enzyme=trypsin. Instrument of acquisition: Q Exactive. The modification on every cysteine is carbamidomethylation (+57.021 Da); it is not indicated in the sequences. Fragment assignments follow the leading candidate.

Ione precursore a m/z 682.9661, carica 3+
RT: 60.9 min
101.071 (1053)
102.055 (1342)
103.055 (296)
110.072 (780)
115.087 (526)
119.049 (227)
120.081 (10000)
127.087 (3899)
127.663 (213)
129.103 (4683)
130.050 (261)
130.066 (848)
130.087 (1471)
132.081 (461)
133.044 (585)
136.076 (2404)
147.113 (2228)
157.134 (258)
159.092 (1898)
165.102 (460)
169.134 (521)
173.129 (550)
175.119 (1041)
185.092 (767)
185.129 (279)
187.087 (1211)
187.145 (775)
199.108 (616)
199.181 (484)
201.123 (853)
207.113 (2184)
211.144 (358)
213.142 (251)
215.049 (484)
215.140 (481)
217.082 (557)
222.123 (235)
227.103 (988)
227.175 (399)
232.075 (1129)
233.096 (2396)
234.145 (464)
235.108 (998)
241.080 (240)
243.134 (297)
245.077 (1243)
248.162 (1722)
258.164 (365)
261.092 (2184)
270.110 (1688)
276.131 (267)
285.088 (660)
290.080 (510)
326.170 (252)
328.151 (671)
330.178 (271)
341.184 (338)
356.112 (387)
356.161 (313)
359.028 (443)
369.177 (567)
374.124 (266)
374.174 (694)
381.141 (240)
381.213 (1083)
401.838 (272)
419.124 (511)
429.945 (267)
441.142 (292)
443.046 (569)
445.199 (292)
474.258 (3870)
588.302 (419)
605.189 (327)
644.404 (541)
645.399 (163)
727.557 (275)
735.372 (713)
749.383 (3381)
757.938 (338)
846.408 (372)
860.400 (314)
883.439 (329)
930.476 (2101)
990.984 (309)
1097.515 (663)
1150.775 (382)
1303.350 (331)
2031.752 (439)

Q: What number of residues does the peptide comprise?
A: The peptide has 17 residues.

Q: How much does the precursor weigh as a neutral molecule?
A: 2045.876 Da. Working: subtract the proton mass 1.00728 from the m/z, then multiply by 3.

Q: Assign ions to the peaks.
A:
ion	m/z
immonium Q	101.071
immonium E	102.055
immonium F	120.081
y1-H2O	129.103
y1-NH3	130.087
immonium C(cam)	133.044
y1	147.113
b2	232.075
y2	248.162
PET internal	328.151
EED-H2O internal	356.112
EED internal	374.124
CEE internal	419.124
y4	474.258
y5	588.302
b5	605.189
y6	735.372
y7-NH3	846.408
y9	1097.515

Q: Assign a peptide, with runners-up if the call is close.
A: ACEEDMTLSFQFNPETK
Confidence: near certain, 99%

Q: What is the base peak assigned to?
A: m/z 120.081 is due to immonium F, that is, the immonium ion of phenylalanine.

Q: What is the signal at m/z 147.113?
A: That's y1 at m/z 147.113, in other words the last residue (K), charge 1+.